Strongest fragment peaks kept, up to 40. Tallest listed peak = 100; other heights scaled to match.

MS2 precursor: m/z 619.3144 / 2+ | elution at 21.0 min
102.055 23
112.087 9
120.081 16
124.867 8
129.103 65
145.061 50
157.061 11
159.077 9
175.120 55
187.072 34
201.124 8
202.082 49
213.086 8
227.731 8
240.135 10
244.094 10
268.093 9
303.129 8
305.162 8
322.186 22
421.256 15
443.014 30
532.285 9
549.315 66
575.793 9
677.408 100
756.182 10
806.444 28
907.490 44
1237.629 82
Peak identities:
175.120 y1
322.186 y2
421.256 y3
549.315 y4
677.408 y5
806.444 y6
907.490 y7
575.793 y10++
145.061 b2
202.082 b3
305.162 y2-NH3
532.285 y4-NH3
159.077 internal GE-CO
187.072 internal GE
244.094 internal GGE
102.055 immonium E
112.087 immonium R-NH3
120.081 immonium F
Matches:
- SGGETEKQVFR (confidence 0.99)
Chemical formula: C52H84N16O19
Error: +3.5 ppm
Share of listed intensity explained: 68%
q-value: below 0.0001

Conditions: Conditions of this sample: material: cell pellet. Enzymatic digestion was performed using trypsin. Instrument for these spectra: Q Exactive.